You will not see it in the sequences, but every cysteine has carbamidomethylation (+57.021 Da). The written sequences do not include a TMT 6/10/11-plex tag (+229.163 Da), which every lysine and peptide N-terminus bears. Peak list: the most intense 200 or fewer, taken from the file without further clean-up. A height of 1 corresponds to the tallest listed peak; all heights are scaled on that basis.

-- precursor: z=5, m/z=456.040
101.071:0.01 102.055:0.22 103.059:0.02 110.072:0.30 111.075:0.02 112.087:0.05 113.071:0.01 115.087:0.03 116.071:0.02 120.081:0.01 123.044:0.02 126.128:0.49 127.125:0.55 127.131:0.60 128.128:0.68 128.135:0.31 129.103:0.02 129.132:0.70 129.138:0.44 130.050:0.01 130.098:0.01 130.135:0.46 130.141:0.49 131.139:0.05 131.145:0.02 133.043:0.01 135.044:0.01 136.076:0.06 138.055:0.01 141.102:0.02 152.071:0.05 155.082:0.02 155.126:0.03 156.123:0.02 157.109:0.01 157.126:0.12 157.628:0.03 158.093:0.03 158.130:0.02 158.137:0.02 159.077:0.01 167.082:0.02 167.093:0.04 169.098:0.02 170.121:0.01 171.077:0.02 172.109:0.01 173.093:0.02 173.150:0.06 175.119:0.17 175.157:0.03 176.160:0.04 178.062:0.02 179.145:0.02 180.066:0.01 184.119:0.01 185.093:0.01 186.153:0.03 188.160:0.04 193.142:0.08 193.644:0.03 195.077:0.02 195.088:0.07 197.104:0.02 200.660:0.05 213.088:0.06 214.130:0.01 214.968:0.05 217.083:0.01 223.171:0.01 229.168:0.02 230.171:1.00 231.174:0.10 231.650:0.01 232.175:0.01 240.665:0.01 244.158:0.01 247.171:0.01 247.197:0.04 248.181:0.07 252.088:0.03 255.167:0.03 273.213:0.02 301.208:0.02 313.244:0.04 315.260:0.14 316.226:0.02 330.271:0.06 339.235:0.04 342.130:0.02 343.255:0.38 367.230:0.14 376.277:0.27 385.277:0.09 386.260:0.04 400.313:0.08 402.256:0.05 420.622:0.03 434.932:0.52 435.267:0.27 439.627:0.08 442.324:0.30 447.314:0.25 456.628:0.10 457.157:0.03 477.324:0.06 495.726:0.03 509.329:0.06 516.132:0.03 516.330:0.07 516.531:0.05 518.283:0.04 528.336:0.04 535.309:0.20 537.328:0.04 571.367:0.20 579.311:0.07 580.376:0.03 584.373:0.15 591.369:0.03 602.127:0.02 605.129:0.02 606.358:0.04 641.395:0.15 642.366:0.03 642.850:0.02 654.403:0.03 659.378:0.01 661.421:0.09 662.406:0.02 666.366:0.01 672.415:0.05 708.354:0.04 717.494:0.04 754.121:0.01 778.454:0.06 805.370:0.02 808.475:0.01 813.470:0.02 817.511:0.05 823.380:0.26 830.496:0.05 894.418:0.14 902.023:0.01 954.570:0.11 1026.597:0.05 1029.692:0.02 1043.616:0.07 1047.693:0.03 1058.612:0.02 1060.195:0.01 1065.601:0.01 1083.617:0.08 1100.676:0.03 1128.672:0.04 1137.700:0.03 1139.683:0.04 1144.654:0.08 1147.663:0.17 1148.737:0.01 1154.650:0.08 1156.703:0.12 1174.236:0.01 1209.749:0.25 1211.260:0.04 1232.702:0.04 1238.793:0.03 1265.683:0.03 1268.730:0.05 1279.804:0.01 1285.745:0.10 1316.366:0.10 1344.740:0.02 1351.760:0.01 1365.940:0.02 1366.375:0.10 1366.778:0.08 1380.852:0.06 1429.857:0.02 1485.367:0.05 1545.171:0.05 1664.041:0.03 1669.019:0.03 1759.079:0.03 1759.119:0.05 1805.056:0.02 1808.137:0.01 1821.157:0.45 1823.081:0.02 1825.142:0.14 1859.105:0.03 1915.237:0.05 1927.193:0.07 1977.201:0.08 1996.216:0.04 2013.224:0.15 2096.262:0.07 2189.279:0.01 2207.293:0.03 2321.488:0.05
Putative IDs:
1. HPDEDAVEAEGHEVKR	0.90
Molecular formula: C91[13C]8H156N26[15N]2O33
Calculated monoisotopic mass: 2275.1599 Da
Backbone bonds with an ion: 10 of 15
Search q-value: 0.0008
Organism: Homo sapiens
Precursor neutral mass: 2275.164 Da
Order not shown by the fragments: P2-D3, V7-E8, G11-E13, V14-K15
Identified fragments:
y_1 175.119
y_3(2+) 316.226
y_6 954.570
y_7 1083.617
y_8 1154.650
b_1 367.230
b_1(2+) 184.119
b_3 579.311
b_4 708.354
b_5 823.380
b_6 894.418
y_1-H2O 157.109
y_1-NH3 158.093
y_7-H2O 1065.601
y_9-H2O 1265.683
b_5-H2O 805.370
a_1 339.235
imm(E) 102.055
imm(H) 110.072
imm(R-NH3) 112.087
intact tag 230.171
reporter ion 126.128
reporter ion 127.125
reporter ion 127.131
reporter ion 128.128
reporter ion 128.135
reporter ion 129.132
reporter ion 129.138
reporter ion 130.135
reporter ion 130.141
reporter ion 131.139
reporter ion 131.145
imm(E) iso1 103.059
imm(H) iso1 111.075
intact tag iso1 231.174
intact tag iso2 232.175

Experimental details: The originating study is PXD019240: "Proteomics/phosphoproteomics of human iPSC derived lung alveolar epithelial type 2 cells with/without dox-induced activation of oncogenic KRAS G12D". The analysed material came from Homo sapiens. Sample conditions: strain: iPSC line with NKX2-1 GFP and SFTPC tdTomato reporters; material: iPSC-derived alveolar epithelial type 2 cells; genotype: doxycycline-inducible KRAS G12D in AAVS1; extract: whole proteome; tmt mix: doxycycline vs vehicle. Digestion was done with trypsin. The mass spectrometer used for acquisition was Q Exactive HF-X. The peak lists were processed by MaxQuant, which moves fragments of known charge to their 1+ m/z.